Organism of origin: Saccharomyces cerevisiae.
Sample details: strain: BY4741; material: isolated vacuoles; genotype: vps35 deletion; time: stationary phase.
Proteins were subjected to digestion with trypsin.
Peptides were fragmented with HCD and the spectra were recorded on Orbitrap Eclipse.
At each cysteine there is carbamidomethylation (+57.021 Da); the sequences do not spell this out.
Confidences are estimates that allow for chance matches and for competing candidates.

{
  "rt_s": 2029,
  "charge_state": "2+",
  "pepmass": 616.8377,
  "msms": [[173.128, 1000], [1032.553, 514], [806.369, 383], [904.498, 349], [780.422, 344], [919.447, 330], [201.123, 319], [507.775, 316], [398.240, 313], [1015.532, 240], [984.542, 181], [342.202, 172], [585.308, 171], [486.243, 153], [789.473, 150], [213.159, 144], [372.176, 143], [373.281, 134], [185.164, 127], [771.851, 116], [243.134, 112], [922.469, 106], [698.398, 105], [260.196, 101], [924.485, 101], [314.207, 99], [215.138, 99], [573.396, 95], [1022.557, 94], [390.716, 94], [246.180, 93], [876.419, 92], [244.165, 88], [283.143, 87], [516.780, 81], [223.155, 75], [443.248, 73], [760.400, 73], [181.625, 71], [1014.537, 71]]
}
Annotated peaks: 173.128: a2, 185.164: VL-CO internal, 201.123: b2, 213.159: VL internal, 260.196: y2, 314.207: TVL internal, 373.281: y3, 443.248: ETVL internal, 507.775: y9-H2O++, 516.780: y9++, 573.396: y5, 789.473: y7, 904.498: y8, 1014.537: y9-H2O, 1015.532: y9-NH3, 1032.553: y9
Sequence: SIQDSETVLLK
Estimated confidence: almost certain
Lower-ranked matches: n/a
Modifications: none | Chemical formula: C53H93N13O20 | Calculated monoisotopic mass: 1231.6660 Da | Precursor error: -4.2 ppm | Explained intensity: 51% | Bond coverage: 6 of 10 | From protein: Phosphatase DCR2 (DCR2, Q05924) | Observed mass: 1231.661 Da | Residues whose order the peaks leave open: S1-I2, S5-E6, T7-V8, L10-K11